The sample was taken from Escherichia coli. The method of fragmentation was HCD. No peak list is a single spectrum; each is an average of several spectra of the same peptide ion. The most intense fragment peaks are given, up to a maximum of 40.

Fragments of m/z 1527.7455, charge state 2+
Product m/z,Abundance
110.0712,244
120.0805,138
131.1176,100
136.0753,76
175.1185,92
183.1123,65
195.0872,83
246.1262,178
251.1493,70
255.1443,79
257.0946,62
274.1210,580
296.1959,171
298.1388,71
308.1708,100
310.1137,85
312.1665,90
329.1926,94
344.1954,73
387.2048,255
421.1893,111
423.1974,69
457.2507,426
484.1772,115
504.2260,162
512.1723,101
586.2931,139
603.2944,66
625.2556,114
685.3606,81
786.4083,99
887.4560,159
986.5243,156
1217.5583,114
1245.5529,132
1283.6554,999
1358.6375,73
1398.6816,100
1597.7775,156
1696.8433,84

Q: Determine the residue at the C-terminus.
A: Arginine [R].

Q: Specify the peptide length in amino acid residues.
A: 29 amino acid residues.

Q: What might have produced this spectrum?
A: IC[Carbamidomethyl]LFTVSDDGHLVAQDPAEVTTVEGAGPR
Posterior probability: 0.99
Also possible: n/a

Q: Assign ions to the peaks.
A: y13 at 1283.6554, b2 at 274.1210, y5 at 457.2507, b3 at 387.2048, imm H at 110.0712, a2 at 246.1262, y9 at 887.4560, y10 at 986.5243, y16 at 1597.7775, y6 at 586.2931, imm F at 120.0805, b11 at 1245.5529, a11 at 1217.5583, internal C[Carbamidomethyl]LF at 421.1893, internal GHL at 308.1708, y14 at 1398.6816, y8 at 786.4083, y3 at 329.1926, y1 at 175.1185, y3-NH3 at 312.1665, internal DGH at 310.1137, y17 at 1696.8433, internal GH at 195.0872, y7 at 685.3606, y2-NH3 at 255.1443, b12 at 1358.6375, internal PAE at 298.1388, internal HL at 251.1493, internal DGHL at 423.1974

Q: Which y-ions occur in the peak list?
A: y1, y3, y5, y6, y7, y8, y9, y10, y13, y14, y16 and y17.

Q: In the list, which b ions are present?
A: b2, b3, b11 and b12.

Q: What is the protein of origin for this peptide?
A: 6-phosphogluconolactonase (pgl, P52697), residues 151 to 179.